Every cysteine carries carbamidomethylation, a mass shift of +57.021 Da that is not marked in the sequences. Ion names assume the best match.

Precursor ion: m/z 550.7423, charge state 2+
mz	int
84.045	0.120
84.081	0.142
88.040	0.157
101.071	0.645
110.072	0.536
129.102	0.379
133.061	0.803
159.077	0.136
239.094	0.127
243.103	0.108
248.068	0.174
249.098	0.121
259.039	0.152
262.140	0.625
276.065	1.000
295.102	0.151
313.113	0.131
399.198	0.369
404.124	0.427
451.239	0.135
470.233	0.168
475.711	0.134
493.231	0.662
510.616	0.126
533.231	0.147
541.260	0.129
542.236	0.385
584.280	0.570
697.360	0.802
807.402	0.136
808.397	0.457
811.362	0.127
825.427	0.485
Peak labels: 276.065 (b2+), 697.360 (y6+), 493.231 (y8++), 101.071 (imm(Q)), 262.140 (y2+), 584.280 (y5+), 110.072 (imm(H)), 825.427 (y7+), 808.397 (y7-NH3+), 404.124 (b3+), 542.236 (precursor-NH3++), 399.198 (y3+), 248.068 (a2+), 470.233 (y4+), 88.040 (a1+), 84.081 (imm(K-NH3)), 807.402 (y7-H2O+), 451.239 (internal NAHK), 475.711 (b8-NH3++), 84.045 (imm(Q-NH3))
Peptide matches:
1. DCQLNAHKD | 99%
Mods: only the fixed ones
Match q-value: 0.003
Residues whose order the peaks leave open: K8-D9

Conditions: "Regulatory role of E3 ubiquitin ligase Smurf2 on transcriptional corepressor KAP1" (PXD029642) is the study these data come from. The biological source of the sample is Homo sapiens. Recorded for this sample: strain: HEK293T; material: cells; genotype: FLAG-KAP1 overexpression. The digest was prepared with trypsin. Instrument = Q Exactive; fragmentation = HCD.